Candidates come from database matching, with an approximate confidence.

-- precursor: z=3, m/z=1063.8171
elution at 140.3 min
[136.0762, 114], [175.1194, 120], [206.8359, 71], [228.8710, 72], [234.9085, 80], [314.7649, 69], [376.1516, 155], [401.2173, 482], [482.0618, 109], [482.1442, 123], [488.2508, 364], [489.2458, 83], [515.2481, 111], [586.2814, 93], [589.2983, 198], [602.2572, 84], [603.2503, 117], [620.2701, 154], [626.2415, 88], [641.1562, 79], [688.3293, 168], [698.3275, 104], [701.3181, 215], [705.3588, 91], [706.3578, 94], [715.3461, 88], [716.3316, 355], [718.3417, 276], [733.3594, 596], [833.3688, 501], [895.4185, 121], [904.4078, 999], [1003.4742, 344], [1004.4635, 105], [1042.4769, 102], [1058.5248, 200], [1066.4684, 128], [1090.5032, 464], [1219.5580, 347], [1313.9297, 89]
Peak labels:
175.1194: y_1
401.2173: y_3
488.2508: y_4
589.2983: y_5
718.3417: y_6
833.3688: y_7
904.4078: y_8
1003.4742: y_9
1090.5032: y_10
1219.5580: y_11
1066.4684: y_19++
620.2701: b_6
733.3594: b_7
1058.5248: b_10
701.3181: y_6-NH3
602.2572: b_6-H2O
603.2503: b_6-NH3
715.3461: b_7-H2O
716.3316: b_7-NH3
705.3588: a_7
376.1516: int(PYD)
136.0762: Y immonium
Matches:
- FASAENIPDLPYDYSSSLESVADETSPER (confidence 90%)
PTMs: none; Formula: C138H205N33O54; Monoisotopic mass: 3188.4310 Da; Error: -0.5 ppm; Intensity explained: 78%; Bonds covered: 13 of 28; Taxon: Homo sapiens; Order taken from the database: F1-N6, P8-L10, P11-L18, P27-E28

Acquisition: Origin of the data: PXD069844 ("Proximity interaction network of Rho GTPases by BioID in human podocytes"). Species of origin: Homo sapiens. Recorded for this sample: material: immortalized podocytes, streptavidin pulldown; treatment: BioID bait Rac1; genotype: wild type. Proteins were cut into peptides with trypsin. Acquisition was done on Orbitrap Fusion.